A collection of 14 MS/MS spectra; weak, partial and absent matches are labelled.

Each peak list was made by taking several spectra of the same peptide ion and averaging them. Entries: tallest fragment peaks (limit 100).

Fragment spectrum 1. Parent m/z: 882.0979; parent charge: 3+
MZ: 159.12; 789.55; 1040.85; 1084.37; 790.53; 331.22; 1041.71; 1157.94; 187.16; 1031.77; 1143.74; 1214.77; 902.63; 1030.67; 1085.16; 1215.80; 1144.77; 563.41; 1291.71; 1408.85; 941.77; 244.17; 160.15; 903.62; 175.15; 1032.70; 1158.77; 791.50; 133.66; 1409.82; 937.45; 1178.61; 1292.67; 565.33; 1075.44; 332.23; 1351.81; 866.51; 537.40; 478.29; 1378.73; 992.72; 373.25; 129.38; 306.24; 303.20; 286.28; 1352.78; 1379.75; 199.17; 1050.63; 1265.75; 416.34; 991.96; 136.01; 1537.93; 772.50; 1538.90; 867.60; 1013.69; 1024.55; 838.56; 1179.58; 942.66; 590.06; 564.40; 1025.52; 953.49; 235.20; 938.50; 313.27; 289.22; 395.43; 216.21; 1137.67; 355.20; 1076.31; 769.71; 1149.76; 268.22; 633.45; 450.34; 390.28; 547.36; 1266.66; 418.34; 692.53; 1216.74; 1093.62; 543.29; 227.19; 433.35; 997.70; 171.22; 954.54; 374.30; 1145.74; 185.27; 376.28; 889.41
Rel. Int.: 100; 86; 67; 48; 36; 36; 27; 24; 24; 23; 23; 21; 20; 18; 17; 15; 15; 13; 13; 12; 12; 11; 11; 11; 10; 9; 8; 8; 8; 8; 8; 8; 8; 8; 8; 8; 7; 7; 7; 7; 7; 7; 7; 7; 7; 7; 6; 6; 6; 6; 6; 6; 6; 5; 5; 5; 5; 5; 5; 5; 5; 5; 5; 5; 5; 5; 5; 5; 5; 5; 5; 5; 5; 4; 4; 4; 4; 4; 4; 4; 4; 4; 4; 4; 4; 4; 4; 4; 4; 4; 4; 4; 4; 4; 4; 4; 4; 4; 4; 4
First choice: SGWFSPTSQEEGHALQIPEFLQR (prob. 0.99)
Calculated monoisotopic mass: 2643.2718 Da
Residues whose order the peaks leave open: S1-W3, P6-T7, S8-E10, L21-Q22
Labelled peaks: 175.15 is y1+; 416.34 is y3+; 563.41 is y4+; 692.53 is y5+; 789.55 is y6+; 902.63 is y7+; 1030.67 is y8+; 1143.74 is y9+; 1214.77 is y10+; 1351.81 is y11+; 1408.85 is y12+; 1537.93 is y13+; 769.71 is y13++; 941.77 is y16++; 1040.85 is y18++; 1084.37 is y19++; 1157.94 is y20++; 331.22 is b3+; 478.29 is b4+; 565.33 is b5+; 1031.77 is y18-H2O++; 313.27 is b3-H2O+; 547.36 is b5-H2O+; 450.34 is a4+; 159.12 is imm W; 564.40 is y4+ 13C; 790.53 is y6+ 13C; 903.62 is y7+ 13C; 1144.77 is y9+ 13C; 1215.80 is y10+ 13C; 1352.78 is y11+ 13C; 1409.82 is y12+ 13C; 1538.90 is y13+ 13C

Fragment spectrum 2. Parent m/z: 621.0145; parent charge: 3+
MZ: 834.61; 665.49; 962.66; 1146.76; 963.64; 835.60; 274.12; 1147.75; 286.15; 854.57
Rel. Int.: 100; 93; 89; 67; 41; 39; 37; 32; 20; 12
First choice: SAALGDTVLAQAVPVHVGR (prob. 0.60) / anything else (prob. 0.40)
Labelled peaks: 834.61 is y8+; 962.66 is y9+; 1146.76 is y11+; 835.60 is y8+ 13C; 963.64 is y9+ 13C; 1147.75 is y11+ 13C

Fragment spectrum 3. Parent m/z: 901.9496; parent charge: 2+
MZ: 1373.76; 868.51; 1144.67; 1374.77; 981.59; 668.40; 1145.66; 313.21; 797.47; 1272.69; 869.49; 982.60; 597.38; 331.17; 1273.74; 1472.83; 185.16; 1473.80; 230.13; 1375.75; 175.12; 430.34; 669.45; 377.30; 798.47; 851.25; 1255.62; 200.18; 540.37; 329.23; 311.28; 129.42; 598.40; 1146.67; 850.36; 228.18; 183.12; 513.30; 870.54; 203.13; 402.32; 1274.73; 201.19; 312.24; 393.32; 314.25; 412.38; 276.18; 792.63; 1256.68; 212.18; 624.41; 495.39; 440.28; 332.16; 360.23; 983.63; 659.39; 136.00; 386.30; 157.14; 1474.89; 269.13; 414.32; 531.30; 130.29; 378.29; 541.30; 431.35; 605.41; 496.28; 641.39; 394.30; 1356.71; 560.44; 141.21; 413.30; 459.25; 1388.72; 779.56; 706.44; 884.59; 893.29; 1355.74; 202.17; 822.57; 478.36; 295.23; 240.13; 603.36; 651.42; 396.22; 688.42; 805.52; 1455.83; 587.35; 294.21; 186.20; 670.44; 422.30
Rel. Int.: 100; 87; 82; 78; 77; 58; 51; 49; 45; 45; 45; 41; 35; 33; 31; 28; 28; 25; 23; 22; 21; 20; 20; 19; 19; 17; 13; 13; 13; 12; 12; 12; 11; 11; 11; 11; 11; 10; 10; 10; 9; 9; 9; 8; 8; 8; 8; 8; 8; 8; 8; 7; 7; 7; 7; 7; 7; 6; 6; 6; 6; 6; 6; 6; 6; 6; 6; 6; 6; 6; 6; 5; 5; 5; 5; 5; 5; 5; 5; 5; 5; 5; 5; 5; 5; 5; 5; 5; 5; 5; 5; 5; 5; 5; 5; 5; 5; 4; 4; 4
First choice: TTQVTQYLAEAGYTTR (prob. 0.99)
Calculated monoisotopic mass: 1801.8846 Da
Residues whose order the peaks leave open: T15-R16
Labelled peaks: 276.18 is y2+; 377.30 is y3+; 540.37 is y4+; 597.38 is y5+; 668.40 is y6+; 797.47 is y7+; 868.51 is y8+; 981.59 is y9+; 1144.67 is y10+; 1272.69 is y11+; 1373.76 is y12+; 1472.83 is y13+; 203.13 is b2+; 331.17 is b3+; 430.34 is b4+; 531.30 is b5+; 659.39 is b6+; 822.57 is b7+; 157.14 is y1-H2O+; 360.23 is y3-NH3+; 651.42 is y6-NH3+; 1255.62 is y11-NH3+; 1355.74 is y12-H2O+; 1356.71 is y12-NH3+; 1455.83 is y13-NH3+; 185.16 is b2-H2O+; 313.21 is b3-H2O+; 412.38 is b4-H2O+; 513.30 is b5-H2O+; 641.39 is b6-H2O+; 805.52 is b7-NH3+; 402.32 is a4+; 175.12 is y1+ or a2+; 378.29 is y3+ 13C; 431.35 is b4+ 13C; 541.30 is y4+ 13C; 598.40 is y5+ 13C; 669.45 is y6+ 13C; 798.47 is y7+ 13C; 869.49 is y8+ 13C; 982.60 is y9+ 13C; 1145.66 is y10+ 13C; 1256.68 is y11-NH3+ 13C; 1273.74 is y11+ 13C; 1374.77 is y12+ 13C; 1473.80 is y13+ 13C

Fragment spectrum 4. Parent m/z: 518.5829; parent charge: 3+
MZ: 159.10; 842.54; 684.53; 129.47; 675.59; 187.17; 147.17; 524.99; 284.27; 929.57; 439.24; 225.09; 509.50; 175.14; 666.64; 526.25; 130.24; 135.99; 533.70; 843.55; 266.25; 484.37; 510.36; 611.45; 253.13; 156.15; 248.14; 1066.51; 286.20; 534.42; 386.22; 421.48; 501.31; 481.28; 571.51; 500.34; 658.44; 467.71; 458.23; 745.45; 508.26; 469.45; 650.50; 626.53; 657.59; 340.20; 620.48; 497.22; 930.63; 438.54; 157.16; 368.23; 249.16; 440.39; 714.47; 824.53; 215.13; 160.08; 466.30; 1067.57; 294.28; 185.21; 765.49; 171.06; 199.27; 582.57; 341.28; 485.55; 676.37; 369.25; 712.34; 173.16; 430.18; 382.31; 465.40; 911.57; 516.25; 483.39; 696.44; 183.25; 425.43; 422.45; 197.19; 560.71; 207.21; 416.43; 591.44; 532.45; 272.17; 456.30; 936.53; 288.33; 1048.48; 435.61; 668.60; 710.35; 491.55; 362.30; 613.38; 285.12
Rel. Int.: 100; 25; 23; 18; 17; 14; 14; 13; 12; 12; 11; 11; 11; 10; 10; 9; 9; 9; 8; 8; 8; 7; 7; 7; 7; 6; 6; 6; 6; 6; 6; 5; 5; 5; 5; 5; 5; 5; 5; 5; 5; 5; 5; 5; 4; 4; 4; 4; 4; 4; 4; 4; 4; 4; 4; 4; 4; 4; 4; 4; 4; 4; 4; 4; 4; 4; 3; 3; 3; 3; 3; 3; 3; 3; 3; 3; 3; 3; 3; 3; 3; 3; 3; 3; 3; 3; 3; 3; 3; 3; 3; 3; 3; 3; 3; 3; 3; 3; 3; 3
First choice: SVWDHSPSSSSIHK (prob. 0.99)
Calculated monoisotopic mass: 1552.7270 Da
Residues whose order the peaks leave open: S1-V2, W3-D4, S11-I12
Labelled peaks: 147.17 is y1+; 284.27 is y2+; 484.37 is y4+; 658.44 is y6+; 745.45 is y7+; 842.54 is y8+; 929.57 is y9+; 1066.51 is y10+; 533.70 is y10++; 684.53 is y12++; 187.17 is b2+; 712.34 is b6+; 266.25 is y2-H2O+; 524.99 is y10-H2O++; 675.59 is y12-H2O++; 159.10 is imm W; 843.55 is y8+ 13C; 930.63 is y9+ 13C; 1067.57 is y10+ 13C

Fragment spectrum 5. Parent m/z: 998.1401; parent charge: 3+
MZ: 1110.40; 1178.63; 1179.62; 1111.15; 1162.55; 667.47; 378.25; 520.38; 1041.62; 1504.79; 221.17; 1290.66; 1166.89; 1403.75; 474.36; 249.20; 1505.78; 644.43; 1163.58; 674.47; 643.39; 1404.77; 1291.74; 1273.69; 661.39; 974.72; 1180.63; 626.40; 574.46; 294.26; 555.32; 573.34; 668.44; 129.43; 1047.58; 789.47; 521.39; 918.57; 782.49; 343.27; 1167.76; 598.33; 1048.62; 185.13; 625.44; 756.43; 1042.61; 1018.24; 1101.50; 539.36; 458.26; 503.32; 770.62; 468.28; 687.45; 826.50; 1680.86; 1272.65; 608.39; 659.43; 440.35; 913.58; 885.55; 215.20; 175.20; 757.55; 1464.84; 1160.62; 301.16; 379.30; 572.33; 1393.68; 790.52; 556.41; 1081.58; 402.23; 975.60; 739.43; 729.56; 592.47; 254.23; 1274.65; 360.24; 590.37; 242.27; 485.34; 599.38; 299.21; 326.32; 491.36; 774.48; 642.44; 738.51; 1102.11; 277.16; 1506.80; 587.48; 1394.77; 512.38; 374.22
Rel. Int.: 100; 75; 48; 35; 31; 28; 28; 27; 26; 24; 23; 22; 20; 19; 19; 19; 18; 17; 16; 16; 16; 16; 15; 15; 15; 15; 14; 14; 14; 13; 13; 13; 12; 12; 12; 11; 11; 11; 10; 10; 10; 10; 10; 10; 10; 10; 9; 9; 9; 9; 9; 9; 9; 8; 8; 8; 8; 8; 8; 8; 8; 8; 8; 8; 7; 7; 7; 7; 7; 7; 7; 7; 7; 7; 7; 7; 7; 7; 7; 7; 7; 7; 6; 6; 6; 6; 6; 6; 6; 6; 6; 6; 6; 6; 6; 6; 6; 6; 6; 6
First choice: SATTDNALPSSPVASEASKPPSDDFPEFK (prob. 0.99)
Calculated monoisotopic mass: 2991.3985 Da
Residues whose order the peaks leave open: S1-N6, P9-S10, P12-A14, S15-E16, S18-K19, P21-D23, P26-E27, F28-K29
Labelled peaks: 294.26 is y2+; 520.38 is y4+; 667.47 is y5+; 782.49 is y6+; 1081.58 is y9+; 1178.63 is y10+; 1393.68 is y12+; 1464.84 is y13+; 1680.86 is y15+; 974.72 is y18++; 1018.24 is y19++; 1110.40 is y21++; 1166.89 is y22++; 590.37 is b6+; 661.39 is b7+; 774.48 is b8+; 277.16 is y2-NH3+; 503.32 is y4-NH3+; 1160.62 is y10-H2O+; 242.27 is b3-H2O+; 343.27 is b4-H2O+; 458.26 is b5-H2O+; 572.33 is b6-H2O+; 573.34 is b6-NH3+; 643.39 is b7-H2O+; 521.39 is y4+ 13C; 668.44 is y5+ 13C; 1179.62 is y10+ 13C; 1394.77 is y12+ 13C

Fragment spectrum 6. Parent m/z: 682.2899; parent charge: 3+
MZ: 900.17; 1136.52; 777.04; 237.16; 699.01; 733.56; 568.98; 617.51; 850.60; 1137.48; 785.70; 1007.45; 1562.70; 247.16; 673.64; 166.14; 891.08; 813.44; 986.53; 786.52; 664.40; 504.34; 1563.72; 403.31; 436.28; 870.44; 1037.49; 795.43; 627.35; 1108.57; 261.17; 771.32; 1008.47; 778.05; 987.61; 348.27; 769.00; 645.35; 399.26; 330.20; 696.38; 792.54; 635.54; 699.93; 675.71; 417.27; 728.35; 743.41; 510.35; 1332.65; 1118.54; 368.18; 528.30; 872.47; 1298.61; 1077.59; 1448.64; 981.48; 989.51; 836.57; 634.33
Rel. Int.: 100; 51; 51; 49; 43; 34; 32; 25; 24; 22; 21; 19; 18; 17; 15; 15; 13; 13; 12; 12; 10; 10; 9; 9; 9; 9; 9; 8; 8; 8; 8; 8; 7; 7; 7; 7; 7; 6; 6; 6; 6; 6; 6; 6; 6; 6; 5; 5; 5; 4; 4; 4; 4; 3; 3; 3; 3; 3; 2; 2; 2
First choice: VHDDC(+57.02)SVGHEPYSSLDID (prob. 0.99)
Calculated monoisotopic mass: 2043.8480 Da
Residues whose order the peaks leave open: V1-H2, D3-C5, S6-V7, L15-D16, I17-D18
Labelled peaks: 247.16 is y2+; 237.16 is b2+; 627.35 is b5+; 813.44 is b7+; 870.44 is b8+; 1007.45 is b9+; 504.34 is b9++; 1136.52 is b10+; 568.98 is b10++; 617.51 is b11++; 699.01 is b12++; 785.70 is b14++; 900.17 is b16++; 696.38 is b6-H2O+; 989.51 is b9-H2O+; 1118.54 is b10-H2O+; 733.56 is b13-H2O++; 777.04 is b14-H2O++; 891.08 is b16-H2O++; 795.43 is b7-H2O+ or y7-NH3+; 1008.47 is b9+ 13C; 1137.48 is b10+ 13C

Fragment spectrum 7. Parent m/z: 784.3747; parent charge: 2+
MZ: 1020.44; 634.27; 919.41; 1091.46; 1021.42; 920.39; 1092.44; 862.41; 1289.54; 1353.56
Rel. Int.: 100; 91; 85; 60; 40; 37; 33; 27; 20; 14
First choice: TLDM(+15.99)ATGDLGAPAYR (prob. 0.90)
Calculated monoisotopic mass: 1566.7348 Da
Residues whose order the peaks leave open: T1-L2, D3-M4, D8-L9, G10-R15
Labelled peaks: 634.27 is y6+; 862.41 is y8+; 919.41 is y9+; 1020.44 is y10+; 1091.46 is y11+; 1353.56 is y13+; 920.39 is y9+ 13C; 1021.42 is y10+ 13C; 1092.44 is y11+ 13C

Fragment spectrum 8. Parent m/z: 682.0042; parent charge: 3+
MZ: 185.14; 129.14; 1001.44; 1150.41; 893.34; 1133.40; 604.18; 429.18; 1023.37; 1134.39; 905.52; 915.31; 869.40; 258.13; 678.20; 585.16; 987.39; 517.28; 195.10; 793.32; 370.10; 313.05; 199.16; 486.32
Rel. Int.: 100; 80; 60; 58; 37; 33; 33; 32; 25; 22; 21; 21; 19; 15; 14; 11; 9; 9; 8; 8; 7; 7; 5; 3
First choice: SFHGIEDEKPTSSISGPQK (prob. 0.60) / anything else (prob. 0.40)
Labelled peaks: 1001.44 is y10+; 905.52 is y17++; 604.18 is y17+++; 915.31 is b8+; 129.14 is y1-H2O+; 258.13 is y2-NH3+; 678.20 is y13-H2O++; 429.18 is y4+ or b4+

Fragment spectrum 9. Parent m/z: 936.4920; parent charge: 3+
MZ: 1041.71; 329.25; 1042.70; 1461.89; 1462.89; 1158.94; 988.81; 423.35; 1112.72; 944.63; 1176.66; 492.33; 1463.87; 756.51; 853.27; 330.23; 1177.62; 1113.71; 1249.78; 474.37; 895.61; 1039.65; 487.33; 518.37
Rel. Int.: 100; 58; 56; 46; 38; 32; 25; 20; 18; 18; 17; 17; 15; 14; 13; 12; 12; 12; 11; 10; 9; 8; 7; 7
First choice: SQLYVGLAAAESGVPDHAPPPVEVYLK (prob. 0.90)
Calculated monoisotopic mass: 2806.4541 Da
Residues whose order the peaks leave open: S1-L3, V5-A8, A9-E11, S12-V14, P15-D16, P20-V24, Y25-K27
Labelled peaks: 423.35 is y3+; 944.63 is y8+; 1041.71 is y9+; 1112.72 is y10+; 1249.78 is y11+; 1461.89 is y13+; 853.27 is y16++; 988.81 is y19++; 1158.94 is y23++; 329.25 is b3+; 492.33 is b4+; 474.37 is b4-H2O+; 1042.70 is y9+ 13C; 1113.71 is y10+ 13C; 1462.89 is y13+ 13C

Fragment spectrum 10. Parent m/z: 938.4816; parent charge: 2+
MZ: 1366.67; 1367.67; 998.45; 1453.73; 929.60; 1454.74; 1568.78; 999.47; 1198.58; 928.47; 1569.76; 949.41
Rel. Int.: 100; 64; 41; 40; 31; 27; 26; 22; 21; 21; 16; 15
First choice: VAHDSPAAEAPLESVQVR (prob. 0.90)
Calculated monoisotopic mass: 1874.9486 Da
Residues whose order the peaks leave open: V1-H3, P6-A7, A8-E9, P11-R18
Labelled peaks: 998.45 is y9+; 1198.58 is y11+; 1366.67 is y13+; 1453.73 is y14+; 1568.78 is y15+; 949.41 is b10+; 929.60 is prec-H2O++; 999.47 is y9+ 13C; 1367.67 is y13+ 13C; 1454.74 is y14+ 13C; 1569.76 is y15+ 13C

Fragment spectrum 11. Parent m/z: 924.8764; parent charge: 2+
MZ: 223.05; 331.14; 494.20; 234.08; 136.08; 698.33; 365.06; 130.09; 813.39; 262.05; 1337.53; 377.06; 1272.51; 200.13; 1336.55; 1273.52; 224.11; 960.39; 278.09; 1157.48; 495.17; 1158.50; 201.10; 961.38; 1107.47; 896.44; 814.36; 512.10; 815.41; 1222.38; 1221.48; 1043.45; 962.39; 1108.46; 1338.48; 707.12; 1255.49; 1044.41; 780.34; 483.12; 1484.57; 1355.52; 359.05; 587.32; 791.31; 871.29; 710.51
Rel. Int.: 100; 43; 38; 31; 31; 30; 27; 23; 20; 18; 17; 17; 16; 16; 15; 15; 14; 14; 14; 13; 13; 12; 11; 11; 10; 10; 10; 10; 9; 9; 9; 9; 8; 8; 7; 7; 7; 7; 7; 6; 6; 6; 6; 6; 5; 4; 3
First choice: SYNFDN(+0.98)M(+15.99)M(+15.99)DGFYIAK (prob. 0.99)
Calculated monoisotopic mass: 1847.7382 Da
Residues whose order the peaks leave open: S1-N3, G10-F11, I13-K15
Labelled peaks: 331.14 is y3+; 494.20 is y4+; 698.33 is y6+; 813.39 is y7+; 960.39 is y8+; 1107.47 is y9+; 1222.38 is y10+; 1337.53 is y11+; 1484.57 is y12+; 365.06 is b3+; 512.10 is b4+; 1355.52 is b11+; 130.09 is y1-NH3+; 200.13 is y2-H2O+; 871.29 is b7-H2O+; 223.05 is a2+; 136.08 is imm Y; 814.36 is y7+ 13C; 961.38 is y8+ 13C; 1108.46 is y9+ 13C

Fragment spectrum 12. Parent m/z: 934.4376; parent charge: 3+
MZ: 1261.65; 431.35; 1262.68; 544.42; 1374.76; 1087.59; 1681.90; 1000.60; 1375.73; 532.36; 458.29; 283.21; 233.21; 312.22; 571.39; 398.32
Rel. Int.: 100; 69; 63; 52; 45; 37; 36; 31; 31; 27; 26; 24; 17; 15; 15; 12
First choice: SYEGLYFFLGSYLSSSEDPDIHFK (prob. 0.90)
Calculated monoisotopic mass: 2800.2908 Da
Residues whose order the peaks leave open: S1-L9, G10-Y12, E17-D20, H22-K24
Labelled peaks: 431.35 is y3+; 544.42 is y4+; 1000.60 is y8+; 1087.59 is y9+; 1261.65 is y11+; 1374.76 is y12+; 1681.90 is y15+; 233.21 is b2-H2O+; 532.36 is b5-H2O+; 1262.68 is y11+ 13C; 1375.73 is y12+ 13C

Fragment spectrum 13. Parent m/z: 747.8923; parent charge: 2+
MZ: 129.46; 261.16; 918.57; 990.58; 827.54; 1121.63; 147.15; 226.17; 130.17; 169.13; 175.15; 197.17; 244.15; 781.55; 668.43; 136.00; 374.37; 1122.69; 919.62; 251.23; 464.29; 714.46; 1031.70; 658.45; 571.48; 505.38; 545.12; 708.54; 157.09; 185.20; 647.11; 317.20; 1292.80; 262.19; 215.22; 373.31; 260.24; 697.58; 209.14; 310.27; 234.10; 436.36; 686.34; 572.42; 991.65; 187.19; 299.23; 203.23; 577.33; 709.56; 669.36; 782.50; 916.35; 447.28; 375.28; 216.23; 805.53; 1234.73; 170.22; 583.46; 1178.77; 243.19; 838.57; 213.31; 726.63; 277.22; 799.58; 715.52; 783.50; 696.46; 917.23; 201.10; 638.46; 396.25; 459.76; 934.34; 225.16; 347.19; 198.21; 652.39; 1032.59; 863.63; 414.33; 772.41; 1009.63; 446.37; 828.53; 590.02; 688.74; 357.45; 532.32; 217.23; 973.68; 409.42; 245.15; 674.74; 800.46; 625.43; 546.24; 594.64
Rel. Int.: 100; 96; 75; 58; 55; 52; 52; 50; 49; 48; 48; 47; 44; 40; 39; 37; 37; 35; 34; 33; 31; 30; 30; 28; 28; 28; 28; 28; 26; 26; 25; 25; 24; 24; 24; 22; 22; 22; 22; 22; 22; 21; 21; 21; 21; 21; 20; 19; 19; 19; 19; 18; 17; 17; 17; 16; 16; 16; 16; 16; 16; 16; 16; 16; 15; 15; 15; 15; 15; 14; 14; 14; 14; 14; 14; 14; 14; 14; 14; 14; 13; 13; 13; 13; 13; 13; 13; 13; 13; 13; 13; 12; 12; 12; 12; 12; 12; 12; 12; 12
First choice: TTNFLHLYMINK (prob. 0.99)
Calculated monoisotopic mass: 1493.7701 Da
Residues whose order the peaks leave open: none
Labelled peaks: 147.15 is y1+; 261.16 is y2+; 374.37 is y3+; 505.38 is y4+; 668.43 is y5+; 781.55 is y6+; 918.57 is y7+; 1031.70 is y8+; 1178.77 is y9+; 590.02 is y9++; 1292.80 is y10+; 647.11 is y10++; 697.58 is y11++; 203.23 is b2+; 317.20 is b3+; 464.29 is b4+; 577.33 is b5+; 714.46 is b6+; 827.54 is b7+; 990.58 is b8+; 1121.63 is b9+; 1234.73 is b10+; 130.17 is y1-NH3+; 243.19 is y2-H2O+; 185.20 is b2-H2O+; 299.23 is b3-H2O+; 446.37 is b4-H2O+; 447.28 is b4-NH3+; 696.46 is b6-H2O+; 175.15 is a2+; 436.36 is a4+; 136.00 is imm Y; 669.36 is y5+ 13C; 715.52 is b6+ 13C; 782.50 is y6+ 13C; 828.53 is b7+ 13C; 919.62 is y7+ 13C; 991.65 is b8+ 13C; 1032.59 is y8+ 13C; 1122.69 is b9+ 13C

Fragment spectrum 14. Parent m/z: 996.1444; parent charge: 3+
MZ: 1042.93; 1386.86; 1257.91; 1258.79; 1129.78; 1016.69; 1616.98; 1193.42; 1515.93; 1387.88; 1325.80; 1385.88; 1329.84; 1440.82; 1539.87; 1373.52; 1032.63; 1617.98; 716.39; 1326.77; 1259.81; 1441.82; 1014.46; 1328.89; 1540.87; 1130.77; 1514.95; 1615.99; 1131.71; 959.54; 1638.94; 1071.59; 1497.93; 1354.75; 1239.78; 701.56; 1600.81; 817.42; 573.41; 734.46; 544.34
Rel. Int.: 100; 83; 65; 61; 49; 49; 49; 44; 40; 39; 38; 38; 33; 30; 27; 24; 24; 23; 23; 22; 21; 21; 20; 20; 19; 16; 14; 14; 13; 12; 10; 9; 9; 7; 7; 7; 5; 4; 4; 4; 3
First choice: VAAAC(+57.02)EDWGIFQVVDHGVDAALVADMAR (prob. 0.90)
Calculated monoisotopic mass: 2985.4113 Da
Residues whose order the peaks leave open: V1-A3, A4-C5, D7-W8, G9-Q12, H16-V18, D19-R28
Labelled peaks: 1032.63 is y10+; 1325.80 is y13+; 1440.82 is y14+; 1539.87 is y15+; 1638.94 is y16+; 1042.93 is y20++; 1193.42 is y22++; 1257.91 is y23++; 1373.52 is y25++; 1328.89 is y24-H2O++; 1014.46 is y19++ or y10-H2O+; 1326.77 is y13+ 13C; 1441.82 is y14+ 13C; 1540.87 is y15+ 13C

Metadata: The sample analysed here came from Zea mays. The fragments were produced by HCD. The fragment scans are low resolution (about ±0.5 m/z).